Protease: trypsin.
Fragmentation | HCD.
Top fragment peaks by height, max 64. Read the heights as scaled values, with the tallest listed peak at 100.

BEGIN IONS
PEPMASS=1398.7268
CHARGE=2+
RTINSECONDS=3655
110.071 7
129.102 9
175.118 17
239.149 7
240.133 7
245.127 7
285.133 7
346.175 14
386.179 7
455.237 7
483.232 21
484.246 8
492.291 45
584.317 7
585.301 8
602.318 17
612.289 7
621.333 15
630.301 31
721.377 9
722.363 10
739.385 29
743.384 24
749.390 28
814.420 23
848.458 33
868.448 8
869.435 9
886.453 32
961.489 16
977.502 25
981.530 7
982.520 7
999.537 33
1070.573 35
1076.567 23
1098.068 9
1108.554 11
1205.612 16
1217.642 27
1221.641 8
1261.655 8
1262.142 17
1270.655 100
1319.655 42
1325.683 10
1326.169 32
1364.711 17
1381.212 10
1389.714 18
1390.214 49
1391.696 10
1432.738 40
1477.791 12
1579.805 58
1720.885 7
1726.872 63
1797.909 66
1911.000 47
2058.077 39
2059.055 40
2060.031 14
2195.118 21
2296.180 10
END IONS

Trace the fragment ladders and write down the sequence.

Neutral mass 2795.439 Da (precursor m/z 1398.7268, 2+).

y ions in order from the C-terminus, measured from water plus a proton (19.018):
y1 175.118: +156.100 = R
y? 492.291: +317.173 = residues not identified by this step
y? 621.333: +129.042 = E
y? 749.390: +128.057 = Q
y? 848.458: +99.068 = V
y? 977.502: +129.044 = E
y? 1076.567: +99.065 = V
y? 1205.612: +129.045 = E
y? 1319.655: +114.043 = N
y? 1432.738: +113.083 = L/I
y? 1579.805: +147.067 = F
y? 1726.872: +147.067 = F
y? 1797.909: +71.037 = A
y? 1911.000: +113.091 = L/I
y? 2058.077: +147.077 = F
y? 2195.118: +137.041 = H
y? 2296.180: +101.062 = T
Gap between the last y ion and the whole peptide (MH+): 500.27 = residues not identified by this step

b series, N-terminal residue first, counted from a proton (1.007):
b? 739.385: +738.378 = residues not identified by this step
b? 886.453: +147.068 = F
b? 999.537: +113.084 = L/I
b? 1070.573: +71.036 = A
b? 1217.642: +147.069 = F
b? 1364.711: +147.069 = F
b? 1477.791: +113.080 = L/I
b? 1720.885: +243.094 = tentatively D + Q, or E + N, or G + W, order unknown

So far the sequence reads [500.27 Da]THFLAFFLNEVEVQE[317.173 Da]R, with masses in place of the unread parts. L = Leu or Ile.

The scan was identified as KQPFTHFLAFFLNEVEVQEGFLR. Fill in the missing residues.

The gap of 500.27 is KQPF, calculated 500.275.
The gap of 317.173 is GFL, calculated 317.174.
The whole peptide comes to 2795.444 Da, against 2795.439 measured.

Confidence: very strong
What each peak is:
y21++ 1270.655
y15+ 1797.909
y14+ 1726.872
y13+ 1579.805
parent-NH3++ 1390.214
y16+ 1911.000
y4+ 492.291
y11+ 1319.655
y12+ 1432.738
y17+ 2058.077
b9+ 1070.573
y7+ 848.458
b8+ 999.537
y22-NH3++ 1326.169
b7+ 886.453
internal-PFTHF 630.301
b6+ 739.385
y6+ 749.390
b10+ 1217.642
y8+ 977.502
internal-PFTHFL 743.384
y9+ 1076.567
internal-PFTH 483.232
y18+ 2195.118
parent-H2O++ 1389.714
y21-NH3++ 1262.142
b11+ 1364.711
y1+ 175.118
y10+ 1205.612
y5+ 621.333
internal-PFT 346.175
b12+ 1477.791
b6-NH3+ 722.363
y19+ 2296.180
y22-H2O++ 1325.683
y18++ 1098.068
b7-NH3+ 869.435
b6-H2O+ 721.377
b5-NH3+ 585.301
b7-H2O+ 868.448
internal-HF 285.133
internal-FTH 386.179
immonium H 110.071
b5-H2O+ 584.317
b2-H2O+ 239.149
b8-H2O+ 981.530
b8-NH3+ 982.520
internal-PF 245.127
b14+ 1720.885
b2-NH3+ 240.133